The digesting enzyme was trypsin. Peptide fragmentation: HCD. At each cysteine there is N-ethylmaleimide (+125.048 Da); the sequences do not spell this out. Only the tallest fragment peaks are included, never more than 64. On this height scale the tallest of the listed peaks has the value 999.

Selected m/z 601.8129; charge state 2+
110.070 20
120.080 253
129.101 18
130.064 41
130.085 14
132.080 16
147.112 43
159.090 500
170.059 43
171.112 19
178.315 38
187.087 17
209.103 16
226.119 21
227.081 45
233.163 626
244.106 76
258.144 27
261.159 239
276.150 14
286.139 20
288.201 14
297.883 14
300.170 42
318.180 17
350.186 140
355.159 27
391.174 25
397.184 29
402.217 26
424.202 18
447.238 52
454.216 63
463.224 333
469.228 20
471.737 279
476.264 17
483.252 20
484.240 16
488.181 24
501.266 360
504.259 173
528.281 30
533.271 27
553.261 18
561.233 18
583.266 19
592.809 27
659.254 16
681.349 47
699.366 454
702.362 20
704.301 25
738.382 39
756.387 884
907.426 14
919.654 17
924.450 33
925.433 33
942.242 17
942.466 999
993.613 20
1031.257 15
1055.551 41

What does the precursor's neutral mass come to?
1201.611 Da, obtained as 2 × (m/z − 1.00728).

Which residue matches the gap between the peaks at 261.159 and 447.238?
That is a gap of 186.079, so it matches tryptophan (W) (residue mass 186.079).

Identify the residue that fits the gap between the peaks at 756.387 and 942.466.
Delta = 186.079; match: tryptophan (W) (residue mass 186.079).

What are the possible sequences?
FLWGPTPQEK [99%]

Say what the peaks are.
147.112: y1 | 501.266: y4 | 699.366: y6 | 350.186: y6(2+) | 756.387: y7 | 942.466: y8 | 471.737: y8(2+) | 1055.551: y9 | 528.281: y9(2+) | 261.159: b2 | 447.238: b3 | 504.259: b4 | 702.362: b6 | 129.101: y1-18 | 130.085: y1-17 | 258.144: y2-18 | 483.252: y4-18 | 484.240: y4-17 | 681.349: y6-18 | 738.382: y7-18 | 924.450: y8-18 | 925.433: y8-17 | 463.224: y8-17(2+) | 233.163: a2 | 476.264: a4 | 592.809: precursor-18(2+) | 226.119: internal PQ | 244.106: internal WG | 300.170: internal LW | 355.159: internal PQE | 553.261: internal PTPQE | 120.080: imm. F | 159.090: imm. W

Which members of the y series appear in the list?
y1, y4, y6, y7, y8 and y9.